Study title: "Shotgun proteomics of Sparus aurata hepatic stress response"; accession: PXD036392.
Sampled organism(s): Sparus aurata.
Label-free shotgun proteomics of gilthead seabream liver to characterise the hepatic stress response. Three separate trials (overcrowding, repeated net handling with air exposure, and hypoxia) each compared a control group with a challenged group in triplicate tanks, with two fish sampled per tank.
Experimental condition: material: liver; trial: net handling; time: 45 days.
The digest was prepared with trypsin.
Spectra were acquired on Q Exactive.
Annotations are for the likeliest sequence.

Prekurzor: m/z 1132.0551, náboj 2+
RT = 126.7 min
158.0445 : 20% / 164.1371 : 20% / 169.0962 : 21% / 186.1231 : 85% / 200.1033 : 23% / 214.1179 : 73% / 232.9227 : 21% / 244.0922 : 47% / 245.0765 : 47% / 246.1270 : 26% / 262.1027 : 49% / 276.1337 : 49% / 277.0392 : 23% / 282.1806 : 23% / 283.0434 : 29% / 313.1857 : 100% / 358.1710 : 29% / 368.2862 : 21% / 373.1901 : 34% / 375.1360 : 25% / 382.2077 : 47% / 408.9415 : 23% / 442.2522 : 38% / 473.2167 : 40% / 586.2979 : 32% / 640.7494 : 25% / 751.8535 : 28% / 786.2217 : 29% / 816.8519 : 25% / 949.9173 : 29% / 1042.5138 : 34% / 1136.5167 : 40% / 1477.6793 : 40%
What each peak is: {"y2+": 262.1027, "y10+": 1136.5167, "y14+": 1477.6793, "b2+": 214.1179, "b3+": 313.1857, "b4+": 473.2167, "b5+": 586.2979, "y2-H2O+": 244.0922, "y2-NH3+": 245.0765, "a2+": 186.1231, "int(FQ)": 276.1337, "int(VC[+57.0215]I)": 373.1901}
Peptide candidates:
  NVVC[+57.0215]ILSGGNIGKDELANFQD, 0.90
Modifications: carbamidomethylation on C4
Mass error: +0.3 ppm
Explained intensity: 53%
Bond coverage: 7 of 20
Order taken from the database: N1-V2, L6-S7, G8-I11, G12-F19, Q20-D21